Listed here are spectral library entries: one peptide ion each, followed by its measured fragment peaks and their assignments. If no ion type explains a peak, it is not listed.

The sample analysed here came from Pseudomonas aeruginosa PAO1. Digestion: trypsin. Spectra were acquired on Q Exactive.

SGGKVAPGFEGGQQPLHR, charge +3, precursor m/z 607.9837
145.061 / 5 <b2>
155.081 / 5 <int PG>
175.119 / 34 <y1>
186.124 / 12 <int GK>
243.109 / 4 <int GGQ>
261.660 / 21 <y4++>
299.172 / 3 <b7++>
312.178 / 21 <y2>
330.178 / 4 <b4>
401.212 / 6 <b9++>
411.235 / 6 <b5-H2O>
429.245 / 16 <b5>
431.192 / 5 <int PGFE>
446.742 / 12 <y8++>
472.291 / 4 <a6>
500.280 / 45 <b6>
502.257 / 4 <y9-H2O++>
505.297 / 4 <y4-NH3>
511.260 / 4 <y9++>
522.315 / 100 <y4>
584.798 / 6 <y10++>
602.309 / 5 <precursor-NH3+++>
613.313 / 4 <y11++>
633.352 / 11 <y5-NH3>
650.372 / 31 <y5>
653.326 / 12 <y12-NH3++>
654.354 / 46 <b8>
661.833 / 46 <y12++>
697.355 / 16 <y13++>
778.428 / 5 <y6>
801.431 / 39 <b9>
835.457 / 14 <y7>
875.444 / 6 <y8-NH3>
892.474 / 66 <y8>
930.464 / 13 <b10>
1021.509 / 20 <y9>
1044.517 / 5 <b12>
Match confidence: confident

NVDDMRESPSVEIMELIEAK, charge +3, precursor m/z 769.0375
186.123 / 100 <a2>
214.118 / 27 <b2>
215.139 / 9 <int EI-CO>
218.150 / 20 <y2>
227.174 / 5 <int LI>
229.117 / 8 <int VE>
243.133 / 10 <int EI>
261.089 / 9 <int ME>
329.145 / 5 <b3>
329.181 / 22 <y3-H2O>
347.192 / 20 <y3>
374.173 / 15 <int EIM>
460.273 / 21 <y4>
487.258 / 9 <int IMEL>
566.239 / 5 <b10++>
573.360 / 22 <y5>
702.402 / 38 <y6>
833.442 / 71 <y7>
931.468 / 16 <y16++>
946.525 / 37 <y8>
988.985 / 8 <y17++>
1046.497 / 50 <y18++>
1075.565 / 36 <y9>
1113.456 / 19 <b10-H2O>
1114.438 / 7 <b10-NH3>
1131.468 / 27 <b10>
1202.546 / 10 <a11>
1230.541 / 15 <b11>
1359.582 / 30 <b12>
Match confidence: confident

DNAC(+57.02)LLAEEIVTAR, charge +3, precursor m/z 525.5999
173.092 / 10 <int TA>
175.119 / 33 <y1>
201.087 / 19 <int AE>
201.124 / 11 <int VT>
230.076 / 19 <b2>
246.156 / 13 <y2>
259.092 / 8 <int EE>
301.113 / 11 <b3>
330.177 / 7 <y3-NH3>
347.202 / 61 <y3>
446.271 / 100 <y4>
461.142 / 11 <b4>
559.356 / 44 <y5>
574.226 / 16 <b5>
670.288 / 8 <b6-NH3>
687.314 / 9 <b6>
688.398 / 38 <y6>
799.433 / 8 <y7-H2O>
817.438 / 21 <y7>
888.480 / 21 <y8>
Match confidence: confident